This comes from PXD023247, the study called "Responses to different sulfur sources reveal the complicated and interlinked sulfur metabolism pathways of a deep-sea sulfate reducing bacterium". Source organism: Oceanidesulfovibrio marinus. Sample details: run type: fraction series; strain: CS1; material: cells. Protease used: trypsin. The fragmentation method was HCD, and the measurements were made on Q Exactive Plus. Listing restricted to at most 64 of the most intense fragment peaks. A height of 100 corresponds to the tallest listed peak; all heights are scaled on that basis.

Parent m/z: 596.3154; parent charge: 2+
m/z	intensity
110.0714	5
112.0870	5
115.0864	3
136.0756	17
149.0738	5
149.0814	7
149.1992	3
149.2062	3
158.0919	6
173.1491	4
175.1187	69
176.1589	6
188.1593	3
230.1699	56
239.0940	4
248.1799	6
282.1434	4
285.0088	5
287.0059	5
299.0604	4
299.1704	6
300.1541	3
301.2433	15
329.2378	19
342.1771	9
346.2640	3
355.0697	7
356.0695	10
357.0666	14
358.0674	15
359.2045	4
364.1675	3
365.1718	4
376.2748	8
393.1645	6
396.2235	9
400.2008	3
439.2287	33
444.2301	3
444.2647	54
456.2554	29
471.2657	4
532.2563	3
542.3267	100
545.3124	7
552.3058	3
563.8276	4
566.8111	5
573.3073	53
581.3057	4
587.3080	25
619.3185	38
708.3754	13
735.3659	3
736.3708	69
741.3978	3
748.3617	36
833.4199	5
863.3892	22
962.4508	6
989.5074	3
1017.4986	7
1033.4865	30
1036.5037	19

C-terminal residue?
Residue: arginine (R).

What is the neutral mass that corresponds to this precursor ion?
A neutral mass of 1190.616 Da follows from (m/z − 1.00728) × 2.

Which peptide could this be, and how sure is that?
[TMT6plex]-VDEYPPSR, confident

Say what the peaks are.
{"y1": 175.12, "y3": 359.20, "y4": 456.26, "y5": 619.32, "y6": 748.36, "y7": 863.39, "b1": 329.24, "b2": 444.26, "b3": 573.31, "b4": 736.37, "b5": 833.42, "b7": 1017.50, "y1-NH3": 158.09, "y3-NH3": 342.18, "y4-NH3": 439.23, "a1": 301.24, "a3": 545.31, "a4": 708.38, "a7": 989.51, "prec-H2O++": 587.31, "internal-PPS": 282.14, "immonium R-NH3": 112.09, "immonium Y": 136.08, "cleaved tag": 230.17}

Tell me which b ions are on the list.
b1, b2, b3, b4, b5 and b7.